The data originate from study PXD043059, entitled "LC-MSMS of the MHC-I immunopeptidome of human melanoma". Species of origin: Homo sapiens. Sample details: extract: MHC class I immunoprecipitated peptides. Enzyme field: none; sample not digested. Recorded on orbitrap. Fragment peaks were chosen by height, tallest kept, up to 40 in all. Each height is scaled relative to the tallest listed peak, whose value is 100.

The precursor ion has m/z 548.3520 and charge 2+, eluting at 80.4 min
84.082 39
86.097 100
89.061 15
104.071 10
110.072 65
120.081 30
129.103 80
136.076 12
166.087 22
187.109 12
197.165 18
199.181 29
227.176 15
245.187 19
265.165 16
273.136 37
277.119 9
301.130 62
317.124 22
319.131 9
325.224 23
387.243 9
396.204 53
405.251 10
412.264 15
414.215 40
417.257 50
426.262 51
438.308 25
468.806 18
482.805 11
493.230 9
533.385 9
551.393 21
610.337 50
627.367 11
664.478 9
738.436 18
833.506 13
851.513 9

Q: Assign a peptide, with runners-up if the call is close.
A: HYLPVKIIL, 0.99

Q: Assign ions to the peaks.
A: 84.082 immonium K-NH3, 86.097 immonium L/I, 110.072 immonium H, 136.076 immonium Y, 227.176 y2-H2O+, 245.187 y2+, 273.136 a2+, 301.130 b2+, 325.224 int(PVK), 396.204 b3-H2O+, 414.215 b3+, 417.257 b7-H2O++, 426.262 b7++, 438.308 int(LPVK), 482.805 b8++, 551.393 int(PVKII), 610.337 b5+, 738.436 b6+, 833.506 b7-H2O+, 851.513 b7+

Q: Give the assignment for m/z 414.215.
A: That's b3+ at m/z 414.215, in other words the first 3 residues (HYL), charge 1+.

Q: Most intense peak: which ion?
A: m/z 86.097, ion immonium L/I, the immonium ion of leucine or isoleucine.

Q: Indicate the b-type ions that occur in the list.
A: b2, b3, b5, b6, b7 and b8.